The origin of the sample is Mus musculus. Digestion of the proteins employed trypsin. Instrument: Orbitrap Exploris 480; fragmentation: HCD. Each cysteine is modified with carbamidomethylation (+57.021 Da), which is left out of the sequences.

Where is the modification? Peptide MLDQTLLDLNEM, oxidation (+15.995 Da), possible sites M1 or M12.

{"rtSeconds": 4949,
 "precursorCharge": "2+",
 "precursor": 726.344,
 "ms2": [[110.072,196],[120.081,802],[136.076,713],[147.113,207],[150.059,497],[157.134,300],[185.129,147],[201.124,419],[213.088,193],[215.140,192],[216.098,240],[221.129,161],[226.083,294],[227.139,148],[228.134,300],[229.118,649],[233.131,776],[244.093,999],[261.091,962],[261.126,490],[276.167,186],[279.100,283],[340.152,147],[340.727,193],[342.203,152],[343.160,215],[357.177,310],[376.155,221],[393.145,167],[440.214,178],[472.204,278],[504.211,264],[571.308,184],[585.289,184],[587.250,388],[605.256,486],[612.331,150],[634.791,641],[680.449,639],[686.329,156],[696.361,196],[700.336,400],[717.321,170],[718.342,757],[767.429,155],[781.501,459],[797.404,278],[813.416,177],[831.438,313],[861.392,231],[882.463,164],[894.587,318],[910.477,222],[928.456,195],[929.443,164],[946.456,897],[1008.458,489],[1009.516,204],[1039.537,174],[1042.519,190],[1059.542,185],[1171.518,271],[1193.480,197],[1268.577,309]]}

The site turns out to be M1: M[Oxidation]LDQTLLDLNEM. Ion(s) y1 at 150.059, b2 at 261.126 and b6 at 718.342: match for M1, no match for M12.

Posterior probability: 99%
Annotated peaks:
ion	m/z
y1	150.059
a2	233.131
y2-H2O	261.091
b2	261.126
y2	279.100
internal LLD	342.203
internal DLN	343.160
internal LDQ	357.177
b3	376.155
y3	393.145
b4-CH4SO	440.214
internal DLNE	472.204
b4	504.211
b5-H2O	587.250
b5	605.256
b6-H2O	700.336
y6-NH3	717.321
b6	718.342
b7-CH4SO	767.429
b7-H2O	813.416
b7	831.438
b8-CH4SO	882.463
b8-H2O	928.456
b8-NH3	929.443
b8	946.456
b9-NH3	1042.519
b9	1059.542